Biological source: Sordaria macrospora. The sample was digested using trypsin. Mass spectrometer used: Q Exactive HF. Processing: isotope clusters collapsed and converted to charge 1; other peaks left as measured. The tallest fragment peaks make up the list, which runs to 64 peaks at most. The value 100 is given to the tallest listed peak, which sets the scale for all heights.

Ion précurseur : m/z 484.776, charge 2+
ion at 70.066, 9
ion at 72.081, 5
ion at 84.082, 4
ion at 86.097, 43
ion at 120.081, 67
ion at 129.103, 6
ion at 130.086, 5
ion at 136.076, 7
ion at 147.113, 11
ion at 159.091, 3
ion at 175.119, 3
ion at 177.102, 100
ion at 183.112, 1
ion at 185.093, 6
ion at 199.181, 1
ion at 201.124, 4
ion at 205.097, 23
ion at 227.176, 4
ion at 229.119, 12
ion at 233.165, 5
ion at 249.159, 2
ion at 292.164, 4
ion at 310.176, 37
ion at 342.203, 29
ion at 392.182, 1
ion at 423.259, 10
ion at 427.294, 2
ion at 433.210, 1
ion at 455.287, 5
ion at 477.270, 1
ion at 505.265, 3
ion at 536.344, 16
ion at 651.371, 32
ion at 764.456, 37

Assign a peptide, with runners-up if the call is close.
GFLDLLYK (0.99)

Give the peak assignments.
84.082 [K-17 immonium], 86.097 [L/I immonium], 120.081 [F immonium], 129.103 [y_1-18], 130.086 [y_1-17], 136.076 [Y immonium], 147.113 [y_1], 177.102 [a_2], 199.181 [LL-28 internal], 201.124 [LD-28 internal], 205.097 [b_2], 227.176 [LL internal], 229.119 [LD internal], 292.164 [y_2-18], 310.176 [y_2], 342.203 [LDL internal], 423.259 [y_3], 433.210 [b_4], 455.287 [LDLL internal], 505.265 [DLLY internal], 536.344 [y_4], 651.371 [y_5], 764.456 [y_6]

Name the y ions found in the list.
y1, y2, y3, y4, y5 and y6.

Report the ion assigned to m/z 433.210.
m/z 433.210 is identified as b_4, representing the first 4 residues (GFLD), charge 1+.